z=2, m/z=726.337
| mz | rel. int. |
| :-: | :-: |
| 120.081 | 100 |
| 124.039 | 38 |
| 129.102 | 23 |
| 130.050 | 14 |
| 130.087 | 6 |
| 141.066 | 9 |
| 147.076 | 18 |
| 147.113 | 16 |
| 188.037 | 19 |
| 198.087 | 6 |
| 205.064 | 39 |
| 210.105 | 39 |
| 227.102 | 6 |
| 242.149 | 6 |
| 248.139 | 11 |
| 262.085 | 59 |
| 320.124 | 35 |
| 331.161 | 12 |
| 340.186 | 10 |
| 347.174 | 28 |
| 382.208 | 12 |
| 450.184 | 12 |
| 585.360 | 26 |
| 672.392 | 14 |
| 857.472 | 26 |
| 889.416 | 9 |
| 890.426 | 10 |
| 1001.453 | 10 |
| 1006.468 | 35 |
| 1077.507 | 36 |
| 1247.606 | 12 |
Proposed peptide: GM[Oxidation]GLAC[Methylthio]GQSPEIVK (99%)
Chemical formula: C59H102N16O20S3; Calculated monoisotopic mass: 1450.6618 Da; Intensity explained: 48%; Cleavages seen: 8 of 13; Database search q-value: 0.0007; Protein match: Dihydropyrimidine dehydrogenase [NADP(+)] (dpyd-1, Q18164); Species: Caenorhabditis elegans; Order taken from the database: G1-M2, G7-Q8, P10-V13
Peak identities: 147.113: y1, 585.360: y5, 672.392: y6, 857.472: y8, 1006.468: y9, 1077.507: y10, 1247.606: y12, 205.064: b2, 262.085: b3, 129.102: y1-H2O, 130.087: y1-NH3, 141.066: b2-CH4SO, 198.087: b3-CH4SO, 382.208: b5-CH4SO, 242.149: int(GLA), 340.186: int(PEI)

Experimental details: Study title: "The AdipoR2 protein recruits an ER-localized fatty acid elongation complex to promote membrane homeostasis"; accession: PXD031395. Species listed for the study: Caenorhabditis elegans and Homo sapiens. Sample details: material: whole worms; genotype: HA::PAQR-2 (endogenous tag); extract: anti-HA immunoprecipitate; method: Q Exactive HF, HCD. The protease here was trypsin. Ions fragmented via HCD.